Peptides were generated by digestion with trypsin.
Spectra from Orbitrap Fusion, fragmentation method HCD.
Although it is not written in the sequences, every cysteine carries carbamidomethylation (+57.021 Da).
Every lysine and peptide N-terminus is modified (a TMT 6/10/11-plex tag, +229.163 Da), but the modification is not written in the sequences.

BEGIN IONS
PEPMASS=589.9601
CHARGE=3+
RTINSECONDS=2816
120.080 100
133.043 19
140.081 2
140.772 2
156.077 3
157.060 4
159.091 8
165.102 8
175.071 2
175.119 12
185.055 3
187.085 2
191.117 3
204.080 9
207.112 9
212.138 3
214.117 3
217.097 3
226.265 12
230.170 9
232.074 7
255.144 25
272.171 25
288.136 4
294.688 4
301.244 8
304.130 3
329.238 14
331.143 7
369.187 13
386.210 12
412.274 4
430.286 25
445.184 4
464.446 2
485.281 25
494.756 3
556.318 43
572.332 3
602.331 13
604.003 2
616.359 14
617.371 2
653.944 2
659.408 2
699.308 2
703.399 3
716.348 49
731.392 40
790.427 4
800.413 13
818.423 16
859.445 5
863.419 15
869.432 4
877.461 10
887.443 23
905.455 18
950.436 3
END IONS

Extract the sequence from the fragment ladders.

Precursor m/z = 589.9601, charge = 3+, neutral mass = 1766.858 Da.

y ions, from the C-terminus, starting at water plus a proton (19.018):
y1 175.119: +156.101 = R
y2 272.171: +97.052 = P
y3 386.210: +114.039 = N
y4 485.281: +99.071 = V
y5 556.318: +71.037 = A
y6 716.348: +160.030 = C(+57.02)
y7 863.419: +147.071 = F
From the last y ion to the whole peptide (MH+): 904.45 = residues not identified by this step

The b-ion series, read from the N-terminus, with a start of 1.007 (one proton):
b1 329.238: +328.231 = V with the terminal +229.16
b2 430.286: +101.048 = T
b3 616.359: +186.073 = W
b4 731.392: +115.033 = D
b5 818.423: +87.031 = S
b6 905.455: +87.032 = S

Peptide matched to the spectrum: VTWDSSFCAVNPR, computed mass 1766.861 Da.

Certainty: secure, 99%
Explained peaks: 120.080 is imm F, 133.043 is imm C(cam), 157.060 is internal SS-H2O, 159.091 is imm W, 175.071 is internal SS, 175.119 is y1, 204.080 is internal CA-CO, 214.117 is internal VN, 230.170 is cleaved tag, 232.074 is internal CA, 255.144 is y2-NH3, 272.171 is y2, 288.136 is internal TW, 301.244 is a1, 329.238 is b1, 331.143 is internal CAV, 369.187 is y3-NH3, 386.210 is y3, 412.274 is b2-H2O, 430.286 is b2, 445.184 is internal CAVN, 485.281 is y4, 556.318 is y5, 616.359 is b3, 703.399 is a4, 716.348 is y6, 731.392 is b4, 790.427 is a5, 800.413 is b5-H2O, 818.423 is b5, 863.419 is y7, 877.461 is a6, 887.443 is b6-H2O, 905.455 is b6